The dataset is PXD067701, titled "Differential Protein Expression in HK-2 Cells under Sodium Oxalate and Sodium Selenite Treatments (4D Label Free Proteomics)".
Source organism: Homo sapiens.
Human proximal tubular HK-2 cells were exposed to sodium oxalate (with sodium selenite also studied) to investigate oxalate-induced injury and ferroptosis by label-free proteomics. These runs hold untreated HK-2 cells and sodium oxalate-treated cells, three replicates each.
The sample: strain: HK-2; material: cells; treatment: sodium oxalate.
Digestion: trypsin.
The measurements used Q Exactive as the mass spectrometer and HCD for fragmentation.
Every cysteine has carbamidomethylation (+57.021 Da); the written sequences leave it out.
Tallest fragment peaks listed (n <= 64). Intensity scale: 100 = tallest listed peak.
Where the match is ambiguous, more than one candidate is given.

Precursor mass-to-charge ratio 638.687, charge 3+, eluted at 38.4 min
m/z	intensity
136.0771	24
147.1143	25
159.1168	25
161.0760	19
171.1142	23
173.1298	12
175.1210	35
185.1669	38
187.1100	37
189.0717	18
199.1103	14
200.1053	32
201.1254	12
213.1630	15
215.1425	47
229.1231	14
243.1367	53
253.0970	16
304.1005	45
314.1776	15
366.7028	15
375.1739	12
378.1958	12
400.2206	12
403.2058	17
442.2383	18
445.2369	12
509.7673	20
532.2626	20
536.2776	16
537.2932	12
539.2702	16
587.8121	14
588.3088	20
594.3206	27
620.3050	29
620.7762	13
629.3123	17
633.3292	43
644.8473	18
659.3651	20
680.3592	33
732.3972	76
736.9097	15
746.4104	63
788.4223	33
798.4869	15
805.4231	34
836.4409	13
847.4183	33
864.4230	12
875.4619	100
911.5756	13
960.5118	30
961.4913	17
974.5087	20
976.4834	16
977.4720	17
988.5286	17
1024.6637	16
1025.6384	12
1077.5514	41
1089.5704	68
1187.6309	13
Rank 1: LEAQIATGGIIDPVHSHR
Certainty: very strong
Not ruled out: none found
PTMs: none
Share of listed intensity explained: 31%
Bond coverage: 13 of 17
Neutral mass: 1913.039 Da
Residues whose order the peaks leave open: L1-E2, P13-V14, S16-H17
Marked peaks: y(6) 732.40, b(2) 243.14, a(2) 215.14, y(1) 175.12, y(7) 847.42, y(13)^2 680.36, y(3)^2 200.11, y(8) 960.51, y(11)^2 594.32, b(4) 442.24, y(12)^2 644.85, y(4) 536.28, y(6)^2 366.70, b(3) 314.18, y(14)^2 736.91, y(11) 1187.63, y(16)^2 836.44, y(9)^2 537.29